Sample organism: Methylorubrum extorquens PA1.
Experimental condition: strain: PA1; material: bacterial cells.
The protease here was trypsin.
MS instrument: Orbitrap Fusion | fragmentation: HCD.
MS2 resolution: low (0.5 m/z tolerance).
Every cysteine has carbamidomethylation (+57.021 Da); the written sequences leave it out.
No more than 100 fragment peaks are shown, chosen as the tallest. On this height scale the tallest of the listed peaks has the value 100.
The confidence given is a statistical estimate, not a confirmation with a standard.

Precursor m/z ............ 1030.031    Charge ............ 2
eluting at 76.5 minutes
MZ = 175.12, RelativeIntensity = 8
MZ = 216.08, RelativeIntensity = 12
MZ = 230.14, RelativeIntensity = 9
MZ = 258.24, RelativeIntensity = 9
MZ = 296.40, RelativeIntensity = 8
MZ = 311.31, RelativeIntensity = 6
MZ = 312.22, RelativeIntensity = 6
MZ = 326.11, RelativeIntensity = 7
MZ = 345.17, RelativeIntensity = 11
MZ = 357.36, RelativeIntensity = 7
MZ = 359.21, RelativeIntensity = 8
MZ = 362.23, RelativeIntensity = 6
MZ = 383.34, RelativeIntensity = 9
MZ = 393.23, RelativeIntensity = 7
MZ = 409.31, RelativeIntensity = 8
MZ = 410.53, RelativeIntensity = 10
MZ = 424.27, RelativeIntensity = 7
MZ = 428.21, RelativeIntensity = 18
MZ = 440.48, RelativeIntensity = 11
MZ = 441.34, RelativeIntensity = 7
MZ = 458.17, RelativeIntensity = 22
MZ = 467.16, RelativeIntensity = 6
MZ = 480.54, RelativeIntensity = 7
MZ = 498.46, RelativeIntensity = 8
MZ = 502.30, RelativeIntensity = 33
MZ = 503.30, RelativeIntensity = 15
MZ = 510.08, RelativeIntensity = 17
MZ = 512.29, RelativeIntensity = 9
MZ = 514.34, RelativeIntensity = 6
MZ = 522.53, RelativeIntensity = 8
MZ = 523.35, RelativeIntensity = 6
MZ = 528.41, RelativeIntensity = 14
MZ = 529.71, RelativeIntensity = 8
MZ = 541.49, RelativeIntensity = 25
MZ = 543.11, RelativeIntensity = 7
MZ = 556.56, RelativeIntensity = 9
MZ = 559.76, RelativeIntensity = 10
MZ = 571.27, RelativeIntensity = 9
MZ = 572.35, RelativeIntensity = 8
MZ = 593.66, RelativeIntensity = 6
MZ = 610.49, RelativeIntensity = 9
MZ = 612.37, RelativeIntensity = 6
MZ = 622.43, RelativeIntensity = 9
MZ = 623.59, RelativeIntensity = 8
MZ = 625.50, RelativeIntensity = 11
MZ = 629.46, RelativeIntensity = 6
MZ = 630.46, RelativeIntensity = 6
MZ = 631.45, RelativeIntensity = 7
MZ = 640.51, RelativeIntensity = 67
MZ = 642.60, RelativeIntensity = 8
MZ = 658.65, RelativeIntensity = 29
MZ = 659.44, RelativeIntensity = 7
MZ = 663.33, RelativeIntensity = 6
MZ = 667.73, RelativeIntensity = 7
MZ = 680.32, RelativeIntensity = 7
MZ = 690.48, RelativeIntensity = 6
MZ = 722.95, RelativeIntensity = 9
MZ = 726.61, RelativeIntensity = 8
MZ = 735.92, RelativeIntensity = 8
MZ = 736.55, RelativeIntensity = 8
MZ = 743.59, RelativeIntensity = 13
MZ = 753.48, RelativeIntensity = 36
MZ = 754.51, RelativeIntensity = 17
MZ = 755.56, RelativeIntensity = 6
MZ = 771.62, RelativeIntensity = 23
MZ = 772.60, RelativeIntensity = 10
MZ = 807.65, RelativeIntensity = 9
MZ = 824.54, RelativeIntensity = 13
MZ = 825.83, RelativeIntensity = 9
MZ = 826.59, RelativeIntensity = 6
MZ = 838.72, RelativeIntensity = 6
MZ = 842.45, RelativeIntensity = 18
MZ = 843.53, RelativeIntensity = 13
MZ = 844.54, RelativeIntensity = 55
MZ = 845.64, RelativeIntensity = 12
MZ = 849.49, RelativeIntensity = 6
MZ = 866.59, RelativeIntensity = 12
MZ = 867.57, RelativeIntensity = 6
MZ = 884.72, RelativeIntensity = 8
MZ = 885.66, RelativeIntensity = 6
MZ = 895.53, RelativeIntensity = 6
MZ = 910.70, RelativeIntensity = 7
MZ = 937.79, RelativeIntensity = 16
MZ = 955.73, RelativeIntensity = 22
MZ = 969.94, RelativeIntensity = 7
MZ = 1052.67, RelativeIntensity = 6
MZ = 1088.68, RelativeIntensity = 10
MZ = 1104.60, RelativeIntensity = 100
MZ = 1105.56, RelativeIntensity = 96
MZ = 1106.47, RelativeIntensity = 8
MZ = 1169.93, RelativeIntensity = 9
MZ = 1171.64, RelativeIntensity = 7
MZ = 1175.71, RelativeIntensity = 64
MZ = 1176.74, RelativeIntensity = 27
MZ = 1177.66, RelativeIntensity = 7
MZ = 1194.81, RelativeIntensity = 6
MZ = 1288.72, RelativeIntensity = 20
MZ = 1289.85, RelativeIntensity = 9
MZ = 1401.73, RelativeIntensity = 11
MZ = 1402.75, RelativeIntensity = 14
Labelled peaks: y1 (175.12), y4 (502.30), y6 (690.48), y8 (844.54), y10 (1104.60), y11 (1175.71), y12 (1288.72), y13 (1401.73), b4 (458.17), b6 (658.65), b7 (771.62), b8 (884.72), b9 (955.73), b10 (1052.67), b3-H2O (311.31), b4-H2O (440.48), b5-H2O (541.49), b6-H2O (640.51), b7-H2O (753.48), b8-H2O (866.59), b9-H2O (937.79), a7 (743.59), y4+i (503.30), b7+i (772.60), y8+i (845.64), y11+i (1176.74), y12+i (1289.85)
First choice: LSQETVLLAPYPGGMPTER, probability 0.99
Modifications: none | Chemical formula: C91H147N23O29S | Calculated monoisotopic mass: 2058.0456 Da | Explained intensity: 48% | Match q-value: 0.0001 | Neutral mass: 2058.047 Da